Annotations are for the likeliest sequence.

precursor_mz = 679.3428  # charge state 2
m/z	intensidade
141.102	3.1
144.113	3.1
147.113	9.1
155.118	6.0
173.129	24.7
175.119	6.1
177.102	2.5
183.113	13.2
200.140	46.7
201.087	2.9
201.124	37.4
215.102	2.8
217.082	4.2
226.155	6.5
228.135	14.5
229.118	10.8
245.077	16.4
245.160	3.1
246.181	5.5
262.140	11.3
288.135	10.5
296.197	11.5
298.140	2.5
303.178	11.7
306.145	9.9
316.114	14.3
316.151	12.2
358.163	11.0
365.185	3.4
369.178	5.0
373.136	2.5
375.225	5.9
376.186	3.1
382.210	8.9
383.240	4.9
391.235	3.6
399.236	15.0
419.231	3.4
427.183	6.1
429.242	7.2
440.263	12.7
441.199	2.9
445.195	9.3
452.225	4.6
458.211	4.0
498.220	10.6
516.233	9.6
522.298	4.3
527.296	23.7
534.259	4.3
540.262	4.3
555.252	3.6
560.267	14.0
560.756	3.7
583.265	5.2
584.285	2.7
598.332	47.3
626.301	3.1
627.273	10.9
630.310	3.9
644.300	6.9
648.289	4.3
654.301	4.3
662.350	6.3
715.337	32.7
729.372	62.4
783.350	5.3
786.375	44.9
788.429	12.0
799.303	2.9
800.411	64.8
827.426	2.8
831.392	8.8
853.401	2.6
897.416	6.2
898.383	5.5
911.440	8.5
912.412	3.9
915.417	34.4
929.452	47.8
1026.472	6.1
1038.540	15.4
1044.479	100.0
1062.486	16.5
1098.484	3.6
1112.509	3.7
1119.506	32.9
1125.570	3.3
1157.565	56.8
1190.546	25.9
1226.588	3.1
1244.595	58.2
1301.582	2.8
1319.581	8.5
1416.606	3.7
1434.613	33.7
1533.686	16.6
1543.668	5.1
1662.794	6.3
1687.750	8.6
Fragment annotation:
1044.479 → y10
800.411 → y8
729.372 → y7
1244.595 → y12
1157.565 → y11
929.452 → y9
598.332 → y6
201.124 → b2
173.129 → a2
527.296 → y5
245.077 → DE internal
316.114 → DEA internal
183.113 → b2-H2O
440.263 → y4
316.151 → SLD internal
296.197 → b3-H2O
358.163 → LDE internal
229.118 → LD internal
445.195 → SLDE internal
147.113 → y1
831.392 → b8
911.440 → y9-H2O
1026.472 → y10-H2O
246.181 → y2
383.240 → y3
540.262 → b5-H2O
217.082 → DE-CO internal
1112.509 → b11
1226.588 → y12-H2O
201.087 → EA internal
298.140 → SLD-H2O internal
Best match: ISLDEAMASGHVK
Confidence: high
Modified residues: none; Monoisotopic mass: 1356.6708 Da; Explained intensity: 52%; Bond coverage: 12 of 12

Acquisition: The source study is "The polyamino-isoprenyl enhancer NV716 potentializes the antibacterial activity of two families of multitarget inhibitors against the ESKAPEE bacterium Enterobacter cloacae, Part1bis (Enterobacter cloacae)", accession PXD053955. Sample from Enterobacter cloacae. Sample details: strain: ATCC 23355; material: cell lysate; extract: streptavidin enrichment of click-labelled proteins. The protease used was trypsin. MS used: Q Exactive Plus. The software merged each recognised isotope cluster into one peak at charge 1.